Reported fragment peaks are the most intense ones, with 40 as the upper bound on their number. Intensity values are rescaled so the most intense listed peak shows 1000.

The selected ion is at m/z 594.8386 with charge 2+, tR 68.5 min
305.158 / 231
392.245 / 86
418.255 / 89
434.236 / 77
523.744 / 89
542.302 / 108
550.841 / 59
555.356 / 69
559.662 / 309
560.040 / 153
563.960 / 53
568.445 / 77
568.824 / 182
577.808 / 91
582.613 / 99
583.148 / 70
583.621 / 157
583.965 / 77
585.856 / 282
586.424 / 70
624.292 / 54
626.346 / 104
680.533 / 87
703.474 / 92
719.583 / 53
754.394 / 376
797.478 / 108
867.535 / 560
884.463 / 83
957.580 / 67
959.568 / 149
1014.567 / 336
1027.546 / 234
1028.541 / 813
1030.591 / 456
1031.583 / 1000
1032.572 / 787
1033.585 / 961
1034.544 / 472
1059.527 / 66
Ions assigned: 392.25 = b1 +[+304.2071]-S, 626.35 = b3 +YA, 754.39 = b4 +Q, 1014.57 = b6 +IF, 305.16 = y2-NH3, 418.26 = y3-NH3, 585.86 = parent-H2O^2
Candidate: [+304.2071]-SYAQIFR
Assignment confidence: confident, 99%
Mods: a TMTpro tag on the N-terminus | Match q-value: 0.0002 | Observed mass: 1187.663 Da

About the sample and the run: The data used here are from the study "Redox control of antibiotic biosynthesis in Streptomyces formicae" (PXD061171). The sample material stems from Streptomyces formicae. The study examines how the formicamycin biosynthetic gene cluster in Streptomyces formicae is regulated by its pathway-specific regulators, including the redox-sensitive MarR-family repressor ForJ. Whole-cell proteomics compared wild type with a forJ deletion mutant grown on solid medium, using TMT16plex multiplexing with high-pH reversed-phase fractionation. Conditions of this sample: material: whole-cell biomass; medium: SFM agar; time: 5 days growth. The peptides result from digestion with trypsin. The instrument in this experiment was Orbitrap Eclipse; ions were fragmented by CID.